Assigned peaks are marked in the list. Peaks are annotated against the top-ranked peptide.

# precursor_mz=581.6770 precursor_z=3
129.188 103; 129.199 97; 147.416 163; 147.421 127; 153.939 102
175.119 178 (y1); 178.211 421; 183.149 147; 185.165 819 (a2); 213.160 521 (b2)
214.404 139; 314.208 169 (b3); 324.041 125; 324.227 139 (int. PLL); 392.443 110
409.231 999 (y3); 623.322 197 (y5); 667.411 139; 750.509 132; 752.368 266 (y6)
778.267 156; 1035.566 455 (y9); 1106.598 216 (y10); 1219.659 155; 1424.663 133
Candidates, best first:
#1 LVTPLLAGLLEVDPHR (99%)
Mods: none; Monoisotopic mass: 1742.0091 Da; Precursor error: +0.1 ppm; Observed mass: 1742.009 Da; Order not shown by the fragments: L1-V2, P4-L6, G8-L10, V12-D13, P14-H15

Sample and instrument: The study covers Spodoptera frugiperda and Trichoplusia ni. enzyme=trypsin. The software merged each recognised isotope cluster into one peak at charge 1.